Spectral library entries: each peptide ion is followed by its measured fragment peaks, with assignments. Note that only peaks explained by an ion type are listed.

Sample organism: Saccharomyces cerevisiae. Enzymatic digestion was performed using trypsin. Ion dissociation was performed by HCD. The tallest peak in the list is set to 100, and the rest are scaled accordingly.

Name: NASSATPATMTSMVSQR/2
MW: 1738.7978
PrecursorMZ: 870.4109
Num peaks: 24
158.093 11 a2
169.062 4 b2-17
175.120 7 y1
186.088 21 b2
255.111 5 b3-18
273.121 4 b3
342.139 6 b4-18
347.159 4 int(SSAT)
390.213 5 y3
413.177 5 b5-18
489.277 4 y4
514.221 4 b6-18
532.236 6 b6
604.799 5 y11(2+)
620.323 4 y5
707.350 4 y6
808.408 10 y7
939.442 10 y8
1040.502 10 y9
1111.526 6 y10
1208.580 100 y11
1309.631 18 y12
1380.689 9 y13
1467.723 9 y14
Est. probability: 99%

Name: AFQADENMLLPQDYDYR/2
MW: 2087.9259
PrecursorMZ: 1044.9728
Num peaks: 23
101.071 14 imm Q
120.082 6 imm F
136.077 3 imm Y
175.119 7 y1
191.119 10 a2
219.115 10 b2
245.080 5 int(DE)
276.134 4 int(FQ)
338.183 25 y2
347.174 14 b3
533.232 4 b5
616.273 13 y4
731.308 6 y5
759.310 5 b7-17
776.323 5 b7
907.356 6 b8
939.398 5 y7-17
956.415 100 y7
1069.491 24 y8
1182.596 18 y9
1313.641 5 y10
1427.678 9 y11
1556.735 5 y12
Est. probability: 99%

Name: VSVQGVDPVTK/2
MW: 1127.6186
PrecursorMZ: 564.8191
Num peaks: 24
101.072 28 imm Q
129.103 44 y1-18
130.087 18 y1-17
147.114 30 y1
157.098 8 int(GV)
159.113 44 a2
169.134 15 int(PV-28)
187.109 37 b2
197.129 10 int(PV)
228.136 21 int(VQ)
230.151 8 y2-18
248.161 23 y2
268.168 27 b3-18
413.229 37 y8-18(2+)
444.281 100 y4
559.309 26 y5
658.389 9 y6
715.403 95 y7
826.430 49 y8-17
843.464 29 y8
864.444 22 b9-17
942.537 16 y9
965.501 17 b10-17
1029.552 11 y10
Est. probability: 99%

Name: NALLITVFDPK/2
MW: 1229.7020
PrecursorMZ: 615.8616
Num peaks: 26
120.081 15 imm F
129.103 7 y1-18
147.114 10 y1
158.093 59 a2
173.130 8 int(TV-28)
186.088 57 b2
187.147 4 int(IT-28)
199.181 16 int(LL-28)
201.125 9 int(TV)
215.140 4 int(IT)
226.156 10 y2-18
227.178 9 int(LL)
244.167 100 y2
263.106 4 int(FD)
271.179 9 a3
281.163 7 b3-18
282.143 9 b3-17
299.173 67 b3
359.194 7 y3
362.173 5 int(VFD)
412.258 9 b4
463.222 5 int(TVFD)
506.263 5 y4
706.379 17 y6
819.474 9 y7
932.550 5 y8
Est. probability: 99%

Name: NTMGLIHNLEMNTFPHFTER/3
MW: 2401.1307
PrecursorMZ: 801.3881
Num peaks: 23
104.054 18 imm M
110.072 24 imm H
120.081 54 imm F
175.121 21 y1
188.104 21 a2
198.088 17 b2-18
216.098 29 b2
235.121 8 int(PH)
345.173 18 y5(2+)
386.145 9 b4-18
393.702 28 y6(2+)
404.162 10 b4
552.282 19 y4
689.338 17 y5
786.391 100 y6
933.474 23 y7
1028.521 13 y17(2+)
1034.517 12 y8
1123.563 17 b10
1148.575 10 y9
1254.608 9 b11
1279.607 12 y10
1408.663 12 y11
Est. probability: 99%

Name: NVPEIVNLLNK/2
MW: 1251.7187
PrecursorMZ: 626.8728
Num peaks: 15
129.103 31 y1-18
130.088 9 y1-17
147.114 15 y1
186.124 100 a2
214.120 22 b2
261.157 42 y2
340.188 15 int(PEI)
520.316 30 y9(2+)
553.303 9 b5
601.370 15 y5
666.385 16 int(PEIVNL)
700.431 19 y6
813.528 23 y7
942.566 15 y8
1039.624 40 y9
Est. probability: 99%